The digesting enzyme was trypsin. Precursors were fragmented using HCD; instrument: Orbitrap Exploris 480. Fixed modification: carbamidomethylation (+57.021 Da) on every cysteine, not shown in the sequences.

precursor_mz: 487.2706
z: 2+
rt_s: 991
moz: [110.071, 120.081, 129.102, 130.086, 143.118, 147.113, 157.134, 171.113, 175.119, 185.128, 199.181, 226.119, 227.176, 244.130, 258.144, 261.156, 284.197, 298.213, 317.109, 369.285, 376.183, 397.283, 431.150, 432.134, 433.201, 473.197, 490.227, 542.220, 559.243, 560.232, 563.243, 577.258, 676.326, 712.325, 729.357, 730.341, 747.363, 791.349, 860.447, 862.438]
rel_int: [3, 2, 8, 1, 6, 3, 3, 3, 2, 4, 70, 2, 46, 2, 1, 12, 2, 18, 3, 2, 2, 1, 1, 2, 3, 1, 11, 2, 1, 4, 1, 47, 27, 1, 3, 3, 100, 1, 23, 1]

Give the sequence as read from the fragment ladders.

The precursor, m/z 487.2706 with charge state 2+, has neutral mass 972.527 Da.

y ions, from the C-terminus, starting at water plus a proton (19.018):
y1 147.113: +128.095 = K
y2 261.156: +114.043 = N
y3 376.183: +115.027 = D
y4 433.201: +57.018 = G
y5 490.227: +57.026 = G
y6 577.258: +87.031 = S
y7 676.326: +99.068 = V
y8 747.363: +71.037 = A
y9 860.447: +113.084 = L/I
Last y ion to MH+: 113.09 = L/I

b ions: N-terminus first, starting mass one proton (1.007):
b2 227.176: +226.169 = tentatively L/I + L/I
b3 298.213: +71.037 = A
b4 397.283: +99.070 = V

We match the spectrum to ILAVSGGDNK, calculated mass 972.524 Da. The steps do not tell L from I, so the letters chosen there are not shown by the ladders.

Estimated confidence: 99%
Peaks accounted for: 747.363 (y(8)); 199.181 (a(2)); 577.258 (y(6)); 227.176 (b(2)); 676.326 (y(7)); 860.447 (y(9)); 298.213 (b(3)); 261.156 (y(2)); 490.227 (y(5)); 129.102 (y(1)-H2O); 143.118 (internal AV-CO); 185.128 (internal LA); 560.232 (y(6)-NH3); 147.113 (y(1)); 171.113 (internal AV); 730.341 (y(8)-NH3); 729.357 (y(8)-H2O); 317.109 (internal SGGD); 433.201 (y(4)); 157.134 (internal LA-CO); 369.285 (a(4)); 244.130 (y(2)-NH3); 376.183 (y(3)); 284.197 (internal LAV); 130.086 (y(1)-NH3); 559.243 (y(6)-H2O); 397.283 (b(4)); 473.197 (y(5)-NH3); 258.144 (internal AVS)